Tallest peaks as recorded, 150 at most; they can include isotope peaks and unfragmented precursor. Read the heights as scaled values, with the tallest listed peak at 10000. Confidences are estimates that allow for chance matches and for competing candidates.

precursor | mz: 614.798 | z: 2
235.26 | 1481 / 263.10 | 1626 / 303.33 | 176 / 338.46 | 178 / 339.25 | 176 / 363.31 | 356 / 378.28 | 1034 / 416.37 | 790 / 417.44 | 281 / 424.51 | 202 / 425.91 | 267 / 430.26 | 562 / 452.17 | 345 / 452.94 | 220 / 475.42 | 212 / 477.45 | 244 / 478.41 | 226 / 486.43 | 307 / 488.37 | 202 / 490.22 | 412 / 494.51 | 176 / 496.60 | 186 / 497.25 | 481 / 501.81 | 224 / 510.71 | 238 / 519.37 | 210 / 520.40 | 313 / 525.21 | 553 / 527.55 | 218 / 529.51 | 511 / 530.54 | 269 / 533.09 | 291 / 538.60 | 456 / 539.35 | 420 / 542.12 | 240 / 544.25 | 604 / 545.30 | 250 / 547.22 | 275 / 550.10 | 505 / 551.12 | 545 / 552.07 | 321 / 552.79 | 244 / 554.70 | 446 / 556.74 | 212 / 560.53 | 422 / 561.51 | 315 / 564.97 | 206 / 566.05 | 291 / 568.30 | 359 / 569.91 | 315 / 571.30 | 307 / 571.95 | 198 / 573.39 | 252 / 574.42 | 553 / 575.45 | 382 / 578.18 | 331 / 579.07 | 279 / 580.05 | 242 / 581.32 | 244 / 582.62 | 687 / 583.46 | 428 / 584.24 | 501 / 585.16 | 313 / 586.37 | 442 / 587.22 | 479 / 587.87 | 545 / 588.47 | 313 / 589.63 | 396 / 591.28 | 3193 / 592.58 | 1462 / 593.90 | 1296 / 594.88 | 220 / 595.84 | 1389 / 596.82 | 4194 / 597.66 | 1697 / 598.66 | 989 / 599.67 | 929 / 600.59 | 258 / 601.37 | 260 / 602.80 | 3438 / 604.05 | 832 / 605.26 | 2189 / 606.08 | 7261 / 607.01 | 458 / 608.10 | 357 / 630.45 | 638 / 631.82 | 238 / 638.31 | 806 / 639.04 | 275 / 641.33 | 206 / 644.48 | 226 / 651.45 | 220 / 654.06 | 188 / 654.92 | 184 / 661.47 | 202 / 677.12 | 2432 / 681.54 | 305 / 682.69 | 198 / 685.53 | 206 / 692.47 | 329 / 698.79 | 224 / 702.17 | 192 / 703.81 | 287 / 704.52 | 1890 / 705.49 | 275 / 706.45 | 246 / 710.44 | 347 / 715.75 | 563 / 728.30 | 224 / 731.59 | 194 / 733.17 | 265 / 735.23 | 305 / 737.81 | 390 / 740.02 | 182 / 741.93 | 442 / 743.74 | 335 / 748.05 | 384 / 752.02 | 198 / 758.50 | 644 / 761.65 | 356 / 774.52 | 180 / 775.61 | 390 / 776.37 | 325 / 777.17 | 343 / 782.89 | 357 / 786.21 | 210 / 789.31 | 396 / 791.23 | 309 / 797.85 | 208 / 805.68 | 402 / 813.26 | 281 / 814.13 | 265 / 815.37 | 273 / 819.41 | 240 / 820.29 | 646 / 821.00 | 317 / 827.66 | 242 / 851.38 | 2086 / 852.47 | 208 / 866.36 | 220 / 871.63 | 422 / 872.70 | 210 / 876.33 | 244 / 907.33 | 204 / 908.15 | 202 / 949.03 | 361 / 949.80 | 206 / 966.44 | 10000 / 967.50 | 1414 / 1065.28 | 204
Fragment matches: 235.26 -> a2; 263.10 -> b2; 378.28 -> b3; 497.25 -> a4; 525.21 -> b4; 591.28 -> y5; 606.08 -> precursor-H2O(2+); 638.31 -> b5; 704.52 -> y6; 705.49 -> y6 isotope; 851.38 -> y7; 852.47 -> y7 isotope; 866.36 -> b7; 966.44 -> y8; 967.50 -> y8 isotope
Candidate: YVDFLNNSEK, probability 99%
Chemical formula: C55H81N13O19
Calculated mass: 1227.5772 Da
Matched intensity: 35%
Bonds covered: 5 of 9
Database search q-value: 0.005
Measured neutral mass: 1227.581 Da
Stretches of unproven order: Y1-V2, S8-K10

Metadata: The study's record names Bathymodiolus thermophilus and Bathymodiolus azoricus. Sample conditions: material: gill tissue. enzyme=trypsin. Fragment tolerance: 0.5 m/z.